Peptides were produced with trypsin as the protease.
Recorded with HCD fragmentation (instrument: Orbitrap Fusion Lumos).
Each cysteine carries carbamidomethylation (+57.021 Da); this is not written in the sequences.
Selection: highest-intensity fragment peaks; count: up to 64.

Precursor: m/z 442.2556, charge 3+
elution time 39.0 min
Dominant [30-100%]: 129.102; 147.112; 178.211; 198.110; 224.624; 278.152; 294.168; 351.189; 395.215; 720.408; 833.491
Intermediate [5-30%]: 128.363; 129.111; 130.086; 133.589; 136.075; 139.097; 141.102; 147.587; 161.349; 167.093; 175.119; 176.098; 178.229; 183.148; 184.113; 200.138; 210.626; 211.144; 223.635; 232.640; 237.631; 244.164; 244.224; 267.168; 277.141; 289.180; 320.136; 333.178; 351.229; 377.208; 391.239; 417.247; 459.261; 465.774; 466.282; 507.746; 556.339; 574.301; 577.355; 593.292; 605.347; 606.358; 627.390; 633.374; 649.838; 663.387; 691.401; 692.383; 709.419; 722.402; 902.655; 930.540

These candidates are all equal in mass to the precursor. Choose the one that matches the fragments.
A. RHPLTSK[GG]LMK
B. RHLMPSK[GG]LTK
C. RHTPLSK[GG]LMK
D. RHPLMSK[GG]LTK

Option C. Matches (b and y ions) = 9 for A, 3 for B, 15 for C and 3 for D.

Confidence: 0.99
Matched peaks:
m/z 129.102: y1-H2O
m/z 130.086: y1-NH3
m/z 147.112: y1
m/z 147.587: b2^2
m/z 183.148: internal PL-CO
m/z 198.110: b3^2
m/z 211.144: internal PL
m/z 237.631: b4-H2O^2
m/z 277.141: b2-NH3
m/z 278.152: y2
m/z 294.168: b2
m/z 377.208: b3-H2O
m/z 391.239: y3
m/z 395.215: b3
m/z 417.247: y6^2
m/z 465.774: y7^2
m/z 574.301: internal SK[GG]LM
m/z 577.355: a5
m/z 605.347: b5
m/z 633.374: y4
m/z 692.383: b6
m/z 720.408: y5
m/z 833.491: y6
m/z 930.540: y7